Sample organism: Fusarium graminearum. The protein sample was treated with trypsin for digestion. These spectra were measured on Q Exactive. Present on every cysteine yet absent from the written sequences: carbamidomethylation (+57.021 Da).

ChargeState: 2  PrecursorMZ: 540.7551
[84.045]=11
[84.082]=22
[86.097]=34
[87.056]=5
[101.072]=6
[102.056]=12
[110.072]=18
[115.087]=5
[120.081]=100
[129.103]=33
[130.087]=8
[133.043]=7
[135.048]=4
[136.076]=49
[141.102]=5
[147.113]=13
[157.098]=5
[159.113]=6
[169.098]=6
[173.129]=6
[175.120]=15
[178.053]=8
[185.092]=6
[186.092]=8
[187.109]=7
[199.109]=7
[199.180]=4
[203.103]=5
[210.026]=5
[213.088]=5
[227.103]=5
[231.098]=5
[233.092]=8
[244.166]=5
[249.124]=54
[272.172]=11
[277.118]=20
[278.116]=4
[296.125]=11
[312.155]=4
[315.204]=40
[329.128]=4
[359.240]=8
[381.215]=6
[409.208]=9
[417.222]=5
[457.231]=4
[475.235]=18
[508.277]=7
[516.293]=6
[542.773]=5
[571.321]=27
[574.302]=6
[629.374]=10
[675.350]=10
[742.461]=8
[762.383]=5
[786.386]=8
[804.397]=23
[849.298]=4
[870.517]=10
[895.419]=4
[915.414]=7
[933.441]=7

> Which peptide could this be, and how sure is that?
FEETVCPAK - 0.99

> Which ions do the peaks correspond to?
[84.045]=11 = immonium E-H2O
[84.082]=22 = immonium K-NH3
[86.097]=34 = n/a
[87.056]=5 = n/a
[101.072]=6 = n/a
[102.056]=12 = immonium E
[110.072]=18 = n/a
[115.087]=5 = n/a
[120.081]=100 = immonium F
[129.103]=33 = y(1)-H2O
[130.087]=8 = y(1)-NH3
[133.043]=7 = immonium C(cam)
[135.048]=4 = n/a
[136.076]=49 = n/a
[141.102]=5 = n/a
[147.113]=13 = y(1)
[157.098]=5 = n/a
[159.113]=6 = n/a
[169.098]=6 = n/a
[173.129]=6 = n/a
[175.120]=15 = n/a
[178.053]=8 = n/a
[185.092]=6 = n/a
[186.092]=8 = n/a
[187.109]=7 = n/a
[199.109]=7 = n/a
[199.180]=4 = n/a
[203.103]=5 = n/a
[210.026]=5 = n/a
[213.088]=5 = n/a
[227.103]=5 = n/a
[231.098]=5 = n/a
[233.092]=8 = n/a
[244.166]=5 = n/a
[249.124]=54 = a(2)
[272.172]=11 = n/a
[277.118]=20 = b(2)
[278.116]=4 = n/a
[296.125]=11 = n/a
[312.155]=4 = n/a
[315.204]=40 = y(3)
[329.128]=4 = int CPA
[359.240]=8 = n/a
[381.215]=6 = n/a
[409.208]=9 = n/a
[417.222]=5 = n/a
[457.231]=4 = n/a
[475.235]=18 = y(4)
[508.277]=7 = n/a
[516.293]=6 = n/a
[542.773]=5 = n/a
[571.321]=27 = n/a
[574.302]=6 = y(5)
[629.374]=10 = n/a
[675.350]=10 = y(6)
[742.461]=8 = n/a
[762.383]=5 = n/a
[786.386]=8 = y(7)-H2O
[804.397]=23 = y(7)
[849.298]=4 = n/a
[870.517]=10 = n/a
[895.419]=4 = n/a
[915.414]=7 = n/a
[933.441]=7 = y(8)

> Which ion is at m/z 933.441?
The peak at m/z 933.441 belongs to y(8), i.e. the last 8 residues (EETVCPAK), charge 1+.

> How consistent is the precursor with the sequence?
Theoretical m/z 540.7551; mass error -0.1 ppm.

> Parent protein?
Uridylate kinase (FUG_LOCUS425948, A0A679NCY0, Gibberella zeae), residues 172 to 180.